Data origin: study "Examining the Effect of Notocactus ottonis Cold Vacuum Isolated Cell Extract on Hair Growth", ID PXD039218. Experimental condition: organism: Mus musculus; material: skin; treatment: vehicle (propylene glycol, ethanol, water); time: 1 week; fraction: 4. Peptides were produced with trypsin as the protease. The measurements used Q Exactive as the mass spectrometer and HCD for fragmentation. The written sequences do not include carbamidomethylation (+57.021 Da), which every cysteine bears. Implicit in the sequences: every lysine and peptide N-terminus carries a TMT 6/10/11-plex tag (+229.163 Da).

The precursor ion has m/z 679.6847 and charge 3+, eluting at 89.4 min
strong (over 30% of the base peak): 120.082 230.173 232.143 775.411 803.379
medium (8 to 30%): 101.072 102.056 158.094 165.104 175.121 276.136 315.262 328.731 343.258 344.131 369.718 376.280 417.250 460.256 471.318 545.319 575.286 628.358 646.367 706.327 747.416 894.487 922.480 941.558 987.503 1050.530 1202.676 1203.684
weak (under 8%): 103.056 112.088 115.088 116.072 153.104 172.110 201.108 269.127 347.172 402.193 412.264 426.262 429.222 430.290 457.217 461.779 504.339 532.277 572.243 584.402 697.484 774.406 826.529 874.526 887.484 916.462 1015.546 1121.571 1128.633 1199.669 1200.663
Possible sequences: {"ISDTEFQALPMDLDGR": "99%"}
PTMs: only the fixed ones | Elemental formula: C85[13C]4H142N21[15N]O30S | Precursor error: +11.5 ppm | Matched intensity: 72% | Bonds covered: 15 of 15 | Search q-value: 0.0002 | From protein: Integrin alpha-7 (Itga7, Q61738) | Residues the ladder does not order: none
Fragment assignments: 101.07 Q immonium, 102.06 E immonium, 112.09 R-NH3 immonium, 120.08 F immonium, 158.09 y_1-NH3, 175.12 y_1, 230.17 cleaved tag, 232.14 y_2, 276.14 int FQ, 315.26 a_1, 343.26 b_1, 344.13 int PMD, 347.17 y_3, 402.19 y_7++, 430.29 b_2, 457.22 int LPMD, 460.26 y_4, 545.32 b_3, 572.24 int PMDLD, 575.29 y_5, 628.36 b_4-H2O, 646.37 b_4, 706.33 y_6, 747.42 a_5, 775.41 b_5, 803.38 y_7, 894.49 a_6, 916.46 y_8, 922.48 b_6, 987.50 y_9, 1121.57 b_8
Likely co-fragmented peptide: LQLLEDLER/2 at m/z 679.41, with 417.25 y_3, 471.32 b_2, 532.28 y_4, 584.40 b_3, 697.48 b_4, 774.41 y_6, 826.53 b_5, 941.56 b_6, 1015.55 y_8